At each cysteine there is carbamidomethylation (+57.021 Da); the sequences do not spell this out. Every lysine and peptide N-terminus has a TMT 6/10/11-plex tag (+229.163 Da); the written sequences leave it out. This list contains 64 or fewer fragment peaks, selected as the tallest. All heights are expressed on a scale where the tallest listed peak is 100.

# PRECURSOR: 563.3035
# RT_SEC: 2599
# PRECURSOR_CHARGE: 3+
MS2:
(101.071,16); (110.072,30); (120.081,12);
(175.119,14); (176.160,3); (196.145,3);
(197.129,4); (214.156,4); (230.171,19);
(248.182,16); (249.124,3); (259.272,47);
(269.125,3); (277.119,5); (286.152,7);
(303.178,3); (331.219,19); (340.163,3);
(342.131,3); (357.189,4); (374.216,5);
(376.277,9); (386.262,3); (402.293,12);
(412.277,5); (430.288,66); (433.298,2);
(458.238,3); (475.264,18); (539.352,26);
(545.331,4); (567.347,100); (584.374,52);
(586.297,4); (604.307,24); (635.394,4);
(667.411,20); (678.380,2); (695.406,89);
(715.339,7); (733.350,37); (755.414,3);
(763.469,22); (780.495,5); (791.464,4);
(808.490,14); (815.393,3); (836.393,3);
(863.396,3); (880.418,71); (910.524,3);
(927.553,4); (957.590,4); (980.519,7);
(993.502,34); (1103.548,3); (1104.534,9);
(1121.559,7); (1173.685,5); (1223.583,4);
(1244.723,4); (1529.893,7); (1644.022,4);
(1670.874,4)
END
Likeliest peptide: TVHQLFEETAQR, high, 99%
Modifications: only the fixed ones; Formula: C71[13C]4H119N20[15N]O23; Theoretical neutral mass: 1686.8892 Da; Matched intensity: 75%; Cleavages seen: 11 of 11; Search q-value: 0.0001; Source protein: Surfactin synthase subunit 1 (srfAA, P27206); Organism: Bacillus subtilis; Precursor neutral mass: 1686.889 Da
Annotation:
175.12: y1
303.18: y2
374.22: y3
475.26: y4
604.31: y5
733.35: y6
880.42: y7
993.50: y8
1121.56: y9
331.22: b1
430.29: b2
567.35: b3
695.41: b4
808.49: b5
286.15: y2-NH3
357.19: y3-NH3
458.24: y4-NH3
586.30: y5-H2O
715.34: y6-H2O
863.40: y7-NH3
1103.55: y9-H2O
1104.53: y9-NH3
412.28: b2-H2O
678.38: b4-NH3
791.46: b5-NH3
402.29: a2
539.35: a3
667.41: a4
780.50: a5
249.12: FE-CO internal
277.12: FE internal
101.07: immonium Q
110.07: immonium H
120.08: immonium F
230.17: cleaved tag

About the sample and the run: The biological source of the sample is Bacillus subtilis PY79. Conditions of this sample: strain: PY79; material: mature spores; extract: high pH reversed-phase peptide fraction; fraction: 4. The sample was digested using trypsin. Instrument | Orbitrap Fusion.